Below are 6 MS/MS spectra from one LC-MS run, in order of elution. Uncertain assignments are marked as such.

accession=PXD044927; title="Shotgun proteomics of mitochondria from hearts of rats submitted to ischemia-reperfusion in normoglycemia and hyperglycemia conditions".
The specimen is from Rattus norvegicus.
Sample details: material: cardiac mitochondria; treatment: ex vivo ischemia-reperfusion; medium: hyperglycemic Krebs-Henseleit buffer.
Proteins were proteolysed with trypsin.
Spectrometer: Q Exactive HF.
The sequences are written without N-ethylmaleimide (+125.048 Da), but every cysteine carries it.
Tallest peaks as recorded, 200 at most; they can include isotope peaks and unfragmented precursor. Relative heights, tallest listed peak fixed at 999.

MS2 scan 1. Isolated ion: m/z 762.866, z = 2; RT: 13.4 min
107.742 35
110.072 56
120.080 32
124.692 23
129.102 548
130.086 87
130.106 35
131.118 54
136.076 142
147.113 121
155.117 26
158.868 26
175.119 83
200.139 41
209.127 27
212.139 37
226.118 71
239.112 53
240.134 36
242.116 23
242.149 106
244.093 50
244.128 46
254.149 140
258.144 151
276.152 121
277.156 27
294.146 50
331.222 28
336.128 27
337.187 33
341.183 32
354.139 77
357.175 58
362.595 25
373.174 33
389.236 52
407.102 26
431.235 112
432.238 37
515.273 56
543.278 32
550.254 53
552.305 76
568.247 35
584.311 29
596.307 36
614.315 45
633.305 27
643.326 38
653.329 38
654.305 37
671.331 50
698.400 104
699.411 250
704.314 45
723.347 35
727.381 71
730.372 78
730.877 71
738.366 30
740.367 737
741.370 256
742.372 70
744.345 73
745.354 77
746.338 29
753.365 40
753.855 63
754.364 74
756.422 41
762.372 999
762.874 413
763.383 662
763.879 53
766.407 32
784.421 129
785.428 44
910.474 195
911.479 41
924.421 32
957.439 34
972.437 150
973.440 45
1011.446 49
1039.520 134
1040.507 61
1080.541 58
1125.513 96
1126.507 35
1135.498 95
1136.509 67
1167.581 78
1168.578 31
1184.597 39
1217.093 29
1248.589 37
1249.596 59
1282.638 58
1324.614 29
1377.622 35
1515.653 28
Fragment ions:
y1	147.11
y2	276.15
y3	389.24
y4	552.31
y6	738.37
y8	924.42
y9	1011.45
y10	1125.51
y12	1324.61
b2	200.14
b10	972.44
b11	1135.50
b11++	568.25
b12	1248.59
b13	1377.62
y1-H2O	129.10
y1-NH3	130.09
y2-H2O	258.14
b3-NH3	254.15
parent-H2O++	753.37
parent-NH3++	753.86
parent++	762.37
Y immonium	136.08
y1-H2O M+1	130.11
y2 M+1	277.16
parent++ M+1	762.87
parent++ M+2	763.38
parent++ M+3	763.88
b10 M+1	973.44
y10 M+1	1126.51
b11 M+1	1136.51
b12 M+1	1249.60
Suggested sequence: KAAQNSGEADYIEK picked at isotope +1 (90%)
Modified residues: none
Explained intensity: 49%
Measured neutral mass: 1523.717 Da (M+1 peak)
Order not fixed by the main ion series: K1-A2, A3-Q4, G7-E8, A9-D10

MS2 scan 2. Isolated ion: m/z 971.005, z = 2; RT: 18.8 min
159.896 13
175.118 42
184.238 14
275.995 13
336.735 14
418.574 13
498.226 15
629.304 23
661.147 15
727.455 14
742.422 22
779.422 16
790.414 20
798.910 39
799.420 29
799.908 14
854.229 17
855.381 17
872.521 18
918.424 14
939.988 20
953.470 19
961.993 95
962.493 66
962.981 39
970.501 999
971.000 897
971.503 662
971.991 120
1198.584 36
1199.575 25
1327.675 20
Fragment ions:
y1	175.12
y5	629.30
y7	855.38
y10	1198.58
y13++	798.91
b6	742.42
y4-NH3	498.23
y13-NH3++	790.41
parent-NH3++	961.99
parent++	970.50
parent-NH3++ M+1	962.49
parent++ M+1	971.00
parent++ M+2	971.50
Suggested sequence: LTENRKPFVPENNPER picked at isotope +1 (80%)
Measured neutral mass: 1939.995 Da (M+1 peak)

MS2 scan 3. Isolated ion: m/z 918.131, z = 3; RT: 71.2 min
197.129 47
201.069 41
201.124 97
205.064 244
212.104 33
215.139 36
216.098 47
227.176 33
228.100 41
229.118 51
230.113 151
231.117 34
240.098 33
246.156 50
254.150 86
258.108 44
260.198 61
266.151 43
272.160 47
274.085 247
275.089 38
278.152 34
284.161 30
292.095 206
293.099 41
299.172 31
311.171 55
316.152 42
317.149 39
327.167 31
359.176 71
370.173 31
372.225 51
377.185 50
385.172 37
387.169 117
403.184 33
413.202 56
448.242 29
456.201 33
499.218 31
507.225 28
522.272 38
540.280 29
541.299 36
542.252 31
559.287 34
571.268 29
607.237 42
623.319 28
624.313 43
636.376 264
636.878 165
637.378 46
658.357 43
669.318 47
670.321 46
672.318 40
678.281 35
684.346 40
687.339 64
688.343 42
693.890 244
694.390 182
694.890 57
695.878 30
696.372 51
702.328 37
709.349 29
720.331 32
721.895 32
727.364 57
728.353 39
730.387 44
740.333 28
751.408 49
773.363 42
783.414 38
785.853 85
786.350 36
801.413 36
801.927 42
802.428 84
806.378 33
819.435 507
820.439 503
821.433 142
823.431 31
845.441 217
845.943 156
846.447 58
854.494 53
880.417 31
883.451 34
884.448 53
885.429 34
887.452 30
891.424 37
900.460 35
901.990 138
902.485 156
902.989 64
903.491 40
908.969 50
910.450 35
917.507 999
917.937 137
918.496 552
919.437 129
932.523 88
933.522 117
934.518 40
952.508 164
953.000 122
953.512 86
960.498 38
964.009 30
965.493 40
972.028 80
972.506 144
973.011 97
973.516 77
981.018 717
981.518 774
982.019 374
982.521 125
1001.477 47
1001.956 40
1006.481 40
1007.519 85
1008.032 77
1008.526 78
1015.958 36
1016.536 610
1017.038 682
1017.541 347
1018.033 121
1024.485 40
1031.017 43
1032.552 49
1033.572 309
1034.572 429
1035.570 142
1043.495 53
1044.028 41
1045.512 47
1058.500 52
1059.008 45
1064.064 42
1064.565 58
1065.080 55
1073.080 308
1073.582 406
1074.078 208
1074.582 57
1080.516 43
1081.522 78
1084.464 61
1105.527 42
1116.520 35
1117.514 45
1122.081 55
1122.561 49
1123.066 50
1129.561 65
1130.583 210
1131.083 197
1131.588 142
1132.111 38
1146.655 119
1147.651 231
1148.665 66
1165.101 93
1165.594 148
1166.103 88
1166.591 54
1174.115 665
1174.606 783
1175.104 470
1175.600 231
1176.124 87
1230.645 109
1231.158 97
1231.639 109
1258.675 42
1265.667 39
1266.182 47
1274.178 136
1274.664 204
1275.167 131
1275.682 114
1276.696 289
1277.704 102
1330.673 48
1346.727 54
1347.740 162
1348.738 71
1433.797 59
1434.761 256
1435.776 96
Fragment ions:
y11++	636.38
y12++	693.89
y13++	751.41
y14++	801.93
y15++	845.44
y16++	901.99
y17++	952.51
y18++	981.02
y19++	1016.54
y20++	1073.08
y21++	1130.58
y22++	1174.12
y23++	1230.65
y24++	1274.18
b2	205.06
b3	292.10
b6	607.24
b7	720.33
y6-NH3	730.39
y18-NH3++	972.51
y20-H2O++	1064.06
y21-NH3++	1122.08
y22-H2O++	1165.10
y22-NH3++	1165.59
b3-CH4SO	228.10
b3-H2O	274.09
b4-H2O	387.17
b8-CH4SO	727.36
b10-CH4SO	885.43
TL-H2O internal	197.13
SI internal	201.12
AGT-H2O internal	212.10
TL internal	215.14
LI internal	227.18
DL internal	229.12
AGT internal	230.11
GTL-H2O internal	254.15
GTL internal	272.16
LNA internal	299.17
ISD internal	316.15
SISD internal	403.18
AGT internal M+1	231.12
b3-H2O M+1	275.09
b3 M+1	293.10
y11++ M+1	636.88
y11++ M+2	637.38
y12++ M+1	694.39
y12++ M+2	694.89
y14++ M+1	802.43
y15++ M+1	845.94
y15++ M+2	846.45
y16++ M+1	902.49
y16++ M+2	902.99
y16++ M+3	903.49
y18-NH3++ M+1	973.01
y18-NH3++ M+2	973.52
y18++ M+1	981.52
y18++ M+2	982.02
y18++ M+3	982.52
y19++ M+1	1017.04
y19++ M+2	1017.54
y20-H2O++ M+1	1064.57
y20++ M+1	1073.58
y20++ M+2	1074.08
y20++ M+3	1074.58
y21++ M+1	1131.08
y21++ M+2	1131.59
y22-NH3++ M+1	1166.10
Suggested sequence: GM[Oxidation]SISDLAGTLSTDDLNALIAHAHRR picked at isotope +1 (99%)
Modified residues: oxidation on M2
Explained intensity: 47%
Measured neutral mass: 2751.371 Da (M+1 peak)
Order not fixed by the main ion series: G1-M2, L16-R26

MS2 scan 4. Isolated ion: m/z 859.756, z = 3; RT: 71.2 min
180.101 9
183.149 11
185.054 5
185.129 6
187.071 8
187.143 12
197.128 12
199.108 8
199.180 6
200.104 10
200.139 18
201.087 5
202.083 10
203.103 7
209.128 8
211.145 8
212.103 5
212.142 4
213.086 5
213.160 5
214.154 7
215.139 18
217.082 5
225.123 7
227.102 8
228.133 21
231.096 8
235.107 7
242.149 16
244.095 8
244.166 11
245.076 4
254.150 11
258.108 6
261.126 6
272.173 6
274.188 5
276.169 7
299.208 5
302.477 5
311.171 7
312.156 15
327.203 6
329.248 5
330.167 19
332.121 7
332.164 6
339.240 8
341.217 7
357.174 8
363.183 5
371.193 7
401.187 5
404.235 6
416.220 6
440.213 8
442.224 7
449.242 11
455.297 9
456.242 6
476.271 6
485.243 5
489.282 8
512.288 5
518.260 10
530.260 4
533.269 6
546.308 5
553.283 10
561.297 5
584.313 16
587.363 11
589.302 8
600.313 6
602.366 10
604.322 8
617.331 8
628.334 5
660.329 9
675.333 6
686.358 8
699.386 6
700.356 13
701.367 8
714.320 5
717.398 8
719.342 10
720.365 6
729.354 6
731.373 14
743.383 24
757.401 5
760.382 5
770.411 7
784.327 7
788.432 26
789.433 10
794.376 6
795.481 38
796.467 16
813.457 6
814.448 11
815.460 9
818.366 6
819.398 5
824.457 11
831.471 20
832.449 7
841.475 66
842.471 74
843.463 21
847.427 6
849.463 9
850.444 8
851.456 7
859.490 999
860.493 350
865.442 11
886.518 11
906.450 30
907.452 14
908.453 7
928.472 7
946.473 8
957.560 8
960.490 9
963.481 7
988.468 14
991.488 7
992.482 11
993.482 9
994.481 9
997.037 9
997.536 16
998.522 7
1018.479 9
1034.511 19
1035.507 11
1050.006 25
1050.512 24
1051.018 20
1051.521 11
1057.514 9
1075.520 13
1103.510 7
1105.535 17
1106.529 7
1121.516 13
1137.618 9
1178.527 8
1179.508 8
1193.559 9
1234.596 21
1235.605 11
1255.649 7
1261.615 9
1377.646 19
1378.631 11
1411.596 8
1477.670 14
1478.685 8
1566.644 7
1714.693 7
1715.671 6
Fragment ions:
y2	274.19
y5	743.38
y6	906.45
y7	1034.51
y8	1105.54
y8++	553.28
y9	1234.60
y17++	1050.01
b2	215.14
b3	330.17
y16-H2O++	992.48
b2-H2O	197.13
b3-H2O	312.16
a2	187.14
y6 M+1	907.45
y6 M+2	908.45
y7 M+1	1035.51
y17++ M+1	1050.51
y17++ M+2	1051.02
y17++ M+3	1051.52
y8 M+1	1106.53
y9 M+1	1235.61
Suggested sequence: LTDFPPIKDQADEAQYCQLVR picked at isotope +2 (90%)
Modified residues: only the fixed ones
Explained intensity: 11%
Measured neutral mass: 2576.246 Da (M+2 peak)
Order not fixed by the main ion series: L1-T2, P5-D12, C17-L19, V20-R21

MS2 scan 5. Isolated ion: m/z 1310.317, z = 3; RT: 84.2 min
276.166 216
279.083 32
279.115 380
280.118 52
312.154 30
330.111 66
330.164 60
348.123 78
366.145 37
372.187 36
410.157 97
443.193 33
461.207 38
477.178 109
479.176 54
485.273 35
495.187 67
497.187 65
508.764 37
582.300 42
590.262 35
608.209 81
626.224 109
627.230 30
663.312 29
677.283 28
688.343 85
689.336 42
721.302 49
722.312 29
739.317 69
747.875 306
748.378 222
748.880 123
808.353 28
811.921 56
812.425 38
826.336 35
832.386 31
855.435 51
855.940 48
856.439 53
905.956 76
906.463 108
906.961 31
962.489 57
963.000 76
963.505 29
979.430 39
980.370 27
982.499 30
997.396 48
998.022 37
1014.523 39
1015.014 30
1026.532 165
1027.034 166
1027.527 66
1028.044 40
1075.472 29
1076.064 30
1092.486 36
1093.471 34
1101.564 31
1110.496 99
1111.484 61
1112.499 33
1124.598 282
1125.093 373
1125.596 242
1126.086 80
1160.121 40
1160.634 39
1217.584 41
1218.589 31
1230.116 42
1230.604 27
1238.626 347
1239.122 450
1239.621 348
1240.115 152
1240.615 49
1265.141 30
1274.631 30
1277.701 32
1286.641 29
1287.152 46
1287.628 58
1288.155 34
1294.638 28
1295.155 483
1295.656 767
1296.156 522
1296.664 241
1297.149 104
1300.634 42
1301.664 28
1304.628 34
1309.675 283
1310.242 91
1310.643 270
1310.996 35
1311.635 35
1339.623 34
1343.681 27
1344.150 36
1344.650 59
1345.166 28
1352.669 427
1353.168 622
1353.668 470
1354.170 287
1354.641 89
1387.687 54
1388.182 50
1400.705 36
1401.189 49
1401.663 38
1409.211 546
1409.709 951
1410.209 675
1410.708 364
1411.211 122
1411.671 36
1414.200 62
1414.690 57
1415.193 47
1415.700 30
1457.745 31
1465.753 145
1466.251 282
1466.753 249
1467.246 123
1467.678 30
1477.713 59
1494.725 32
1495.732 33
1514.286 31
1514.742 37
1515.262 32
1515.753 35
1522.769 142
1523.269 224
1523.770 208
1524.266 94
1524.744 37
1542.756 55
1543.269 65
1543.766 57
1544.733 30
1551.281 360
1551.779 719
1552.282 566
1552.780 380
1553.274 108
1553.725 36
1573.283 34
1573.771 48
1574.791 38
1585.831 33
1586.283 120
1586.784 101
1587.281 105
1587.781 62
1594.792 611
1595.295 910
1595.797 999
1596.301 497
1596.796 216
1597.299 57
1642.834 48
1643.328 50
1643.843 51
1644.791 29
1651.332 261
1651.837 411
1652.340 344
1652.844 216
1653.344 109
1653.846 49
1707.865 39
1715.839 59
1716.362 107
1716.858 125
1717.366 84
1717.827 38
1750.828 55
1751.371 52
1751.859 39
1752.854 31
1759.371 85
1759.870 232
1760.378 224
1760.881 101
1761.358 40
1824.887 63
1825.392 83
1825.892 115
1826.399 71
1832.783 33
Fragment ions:
y2	276.17
y5	688.34
y8++	508.76
y9++	582.30
y12	1494.73
y12++	747.88
y13++	811.92
y14++	855.44
y15++	905.96
y16++	962.49
y17++	998.02
y18++	1026.53
y19++	1076.06
y20++	1124.60
y21++	1238.63
y22++	1295.16
y23++	1352.67
y24++	1409.21
y25++	1465.75
y26++	1522.77
y27++	1551.28
y28++	1594.79
y29++	1651.33
y30++	1715.84
y31++	1759.37
y32++	1824.89
b2	279.12
b3	410.16
b4	497.19
b5	626.22
b6	739.32
b7	826.34
b9	997.40
b10	1110.50
y10-NH3	1217.58
y12-NH3	1477.71
y21-NH3++	1230.12
y22-NH3++	1286.64
y23-H2O++	1343.68
y23-NH3++	1344.15
y24-NH3++	1400.71
y26-NH3++	1514.29
y27-NH3++	1542.76
y28-H2O++	1585.83
y28-NH3++	1586.28
y29-NH3++	1642.83
b4-H2O	479.18
b5-H2O	608.21
b6-H2O	721.30
b9-NH3	980.37
b10-H2O	1092.49
b10-NH3	1093.47
SEL-H2O internal	312.15
SEL internal	330.16
FMS internal	366.15
LSGN internal	372.19
FMSE internal	495.19
b2 M+1	280.12
b5 M+1	627.23
y12++ M+1	748.38
y12++ M+2	748.88
y13++ M+1	812.43
y14++ M+1	855.94
y14++ M+2	856.44
y15++ M+1	906.46
y15++ M+2	906.96
y18++ M+1	1027.03
y18++ M+2	1027.53
y20++ M+1	1125.09
y20++ M+2	1125.60
y10-NH3 M+1	1218.59
y21++ M+1	1239.12
y21++ M+2	1239.62
y21++ M+3	1240.12
y22-NH3++ M+1	1287.15
y22++ M+1	1295.66
y22++ M+2	1296.16
y22++ M+3	1296.66
y23-NH3++ M+1	1344.65
y23++ M+1	1353.17
y23++ M+2	1353.67
y23++ M+3	1354.17
y24++ M+1	1409.71
y24++ M+2	1410.21
y24++ M+3	1410.71
y25++ M+1	1466.25
y25++ M+2	1466.75
y25++ M+3	1467.25
y12 M+1	1495.73
y26++ M+1	1523.27
y26++ M+2	1523.77
y26++ M+3	1524.27
y27-NH3++ M+1	1543.27
y27-NH3++ M+2	1543.77
y27++ M+1	1551.78
y27++ M+2	1552.28
y27++ M+3	1552.78
y28-NH3++ M+1	1586.78
y28-NH3++ M+2	1587.28
y28-NH3++ M+3	1587.78
y28++ M+1	1595.30
y28++ M+2	1595.80
y28++ M+3	1596.30
y29-NH3++ M+1	1643.33
y29-NH3++ M+2	1643.84
y29++ M+1	1651.84
y29++ M+2	1652.34
y29++ M+3	1652.84
y31++ M+1	1759.87
y31++ M+2	1760.38
y31++ M+3	1760.88
y32++ M+1	1825.39
y32++ M+2	1825.89
y32++ M+3	1826.40
Suggested sequence: MFMSELSGNIIDICPVGALTSKPYAFTARPWETR picked at isotope +2 (99%)
Modified residues: only the fixed ones
Explained intensity: 82%
Measured neutral mass: 3927.929 Da (M+2 peak)
Order not fixed by the main ion series: M1-F2, P23-A25, T27-R29, P30-E32, T33-R34

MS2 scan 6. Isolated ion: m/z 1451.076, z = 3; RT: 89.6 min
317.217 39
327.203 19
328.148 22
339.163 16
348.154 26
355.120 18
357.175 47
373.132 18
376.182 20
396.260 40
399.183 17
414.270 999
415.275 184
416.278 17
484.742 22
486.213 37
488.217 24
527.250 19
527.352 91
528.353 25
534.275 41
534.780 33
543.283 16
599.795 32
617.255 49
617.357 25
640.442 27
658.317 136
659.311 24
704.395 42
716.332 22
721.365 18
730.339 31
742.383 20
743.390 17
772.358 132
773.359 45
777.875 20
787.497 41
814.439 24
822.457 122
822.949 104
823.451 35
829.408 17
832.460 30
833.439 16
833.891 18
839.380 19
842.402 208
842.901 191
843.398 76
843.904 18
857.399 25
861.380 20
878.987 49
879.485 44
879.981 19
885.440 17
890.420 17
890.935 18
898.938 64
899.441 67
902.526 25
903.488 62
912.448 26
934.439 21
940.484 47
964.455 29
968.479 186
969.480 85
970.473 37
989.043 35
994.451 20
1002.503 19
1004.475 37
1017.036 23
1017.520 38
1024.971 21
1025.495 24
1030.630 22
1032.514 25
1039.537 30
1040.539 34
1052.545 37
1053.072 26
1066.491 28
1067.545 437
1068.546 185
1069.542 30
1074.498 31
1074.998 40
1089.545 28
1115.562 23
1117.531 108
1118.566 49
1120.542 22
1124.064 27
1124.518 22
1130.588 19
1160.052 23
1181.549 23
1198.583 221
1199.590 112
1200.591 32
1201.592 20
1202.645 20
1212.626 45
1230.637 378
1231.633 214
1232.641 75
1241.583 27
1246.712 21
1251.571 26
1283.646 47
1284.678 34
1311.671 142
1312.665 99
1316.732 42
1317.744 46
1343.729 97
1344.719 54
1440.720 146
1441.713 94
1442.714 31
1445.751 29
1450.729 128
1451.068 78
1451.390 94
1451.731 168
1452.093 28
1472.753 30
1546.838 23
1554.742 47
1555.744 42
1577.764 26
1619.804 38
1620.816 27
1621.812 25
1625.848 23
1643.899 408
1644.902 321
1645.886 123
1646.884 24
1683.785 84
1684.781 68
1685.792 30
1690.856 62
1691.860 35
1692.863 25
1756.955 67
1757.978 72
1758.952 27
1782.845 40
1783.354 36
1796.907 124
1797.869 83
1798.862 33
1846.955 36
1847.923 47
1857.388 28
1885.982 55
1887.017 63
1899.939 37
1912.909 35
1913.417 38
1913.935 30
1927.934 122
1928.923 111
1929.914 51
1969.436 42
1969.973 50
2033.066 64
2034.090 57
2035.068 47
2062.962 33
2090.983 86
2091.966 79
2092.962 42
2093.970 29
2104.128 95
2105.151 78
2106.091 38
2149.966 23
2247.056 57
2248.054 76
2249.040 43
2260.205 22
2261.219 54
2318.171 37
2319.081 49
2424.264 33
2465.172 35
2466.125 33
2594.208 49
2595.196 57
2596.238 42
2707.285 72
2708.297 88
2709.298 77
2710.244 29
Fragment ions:
y3	317.22
y4	414.27
y5	527.35
y6	640.44
y7	787.50
y8	902.53
y9	1030.63
y12	1316.73
y14	1546.84
y15	1643.90
y15++	822.46
y16	1756.96
y16++	878.99
y17	1885.98
y18	2033.07
y18++	1017.04
y19	2104.13
y19++	1052.55
y21	2260.21
y21++	1130.59
y33++	1846.96
b5	543.28
b6	658.32
b7	772.36
b9	968.48
b9++	484.74
b10	1067.55
b10++	534.28
b11	1198.58
b11++	599.80
b12	1311.67
b13	1440.72
b14	1554.74
b14++	777.88
b15	1683.79
b15++	842.40
b16	1796.91
b16++	898.94
b17	1927.93
b17++	964.46
b18	2090.98
b19++	1074.50
b20	2247.06
b20++	1124.06
b22	2465.17
b23	2594.21
b24	2707.29
y4-H2O	396.26
b11-NH3	1181.55
b15-NH3++	833.89
b16-NH3++	890.42
a9	940.48
parent+++	1450.73
PTE internal	328.15
LEN-H2O internal	339.16
AFE internal	348.15
LEN internal	357.18
ENE internal	373.13
PTEA internal	399.18
MLEN internal	488.22
y4 M+1	415.28
y4 M+2	416.28
y5 M+1	528.35
b10++ M+1	534.78
b7 M+1	773.36
b15++ M+1	842.90
b15++ M+2	843.40
b15++ M+3	843.90
y16++ M+1	879.49
y16++ M+2	879.98
b16++ M+1	899.44
b9 M+1	969.48
b10 M+1	1068.55
b10 M+2	1069.54
b19++ M+1	1075.00
b11 M+1	1199.59
b11 M+2	1200.59
b11 M+3	1201.59
b12 M+1	1312.67
y12 M+1	1317.74
b13 M+1	1441.71
b13 M+2	1442.71
parent+++ M+1	1451.07
parent+++ M+2	1451.39
parent+++ M+3	1451.73
b14 M+1	1555.74
y15 M+1	1644.90
b15 M+1	1684.78
b15 M+2	1685.79
b17 M+1	1928.92
b17 M+2	1929.91
b20 M+1	2248.05
b20 M+2	2249.04
y21 M+1	2261.22
b23 M+1	2595.20
b24 M+1	2708.30
b24 M+2	2709.30
Suggested sequence: SAIRDDNPVVMLENELMYGVAFELPTEAQSKDFLIPIGK picked at isotope +1 (99%)
Modified residues: none
Explained intensity: 66%
Measured neutral mass: 4350.206 Da (M+1 peak)
Order not fixed by the main ion series: S1-D5, P8-V9, T26-E27, A28-S30, I37-K39